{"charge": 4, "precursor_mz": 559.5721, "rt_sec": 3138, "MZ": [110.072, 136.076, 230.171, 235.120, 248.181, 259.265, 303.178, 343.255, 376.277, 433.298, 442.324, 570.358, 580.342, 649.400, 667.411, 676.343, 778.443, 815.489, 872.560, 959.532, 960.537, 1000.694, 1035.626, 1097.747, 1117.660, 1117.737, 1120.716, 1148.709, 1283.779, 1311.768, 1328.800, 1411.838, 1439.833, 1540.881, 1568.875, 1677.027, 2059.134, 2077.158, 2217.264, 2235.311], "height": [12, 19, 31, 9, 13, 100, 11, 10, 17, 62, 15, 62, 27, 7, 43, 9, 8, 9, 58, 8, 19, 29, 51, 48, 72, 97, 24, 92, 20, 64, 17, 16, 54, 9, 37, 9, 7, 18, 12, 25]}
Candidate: [TMT6plex]-GLK[TMT6plex]DYLYQEPHGK[TMT6plex] (99%)
Molecular formula: C95[13C]12H166N21[15N]3O27; Calculated monoisotopic mass: 2234.2668 Da; Precursor error: -3.3 ppm; Share of listed intensity explained: 56%; Backbone bonds with an ion: 9 of 12; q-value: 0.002; Precursor neutral mass: 2234.259 Da; Termini: one end was not made by the enzyme
Assignments: 376.277 y1 +K[TMT6plex], 433.298 y2 +G, 570.358 y3 +H, 667.411 y4 +P, 872.560 b4, 1035.626 b5 +Y, 1148.709 b6 +L, 1311.768 b7 +Y, 1439.833 b8 +Q, 1568.875 b9 +E, 649.400 y4-H2O, 778.443 y5-H2O, 1120.716 a6, 1283.779 a7, 1411.838 a8, 1540.881 a9, 235.120 internal PH, 110.072 immonium H, 136.076 immonium Y, 230.171 intact tag

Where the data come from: The material is from Bacillus subtilis PY79. Recorded for this sample: strain: PY79; material: mature spores; extract: high pH reversed-phase peptide fraction; fraction: 5. Digest: trypsin. The spectra were recorded on Orbitrap Fusion.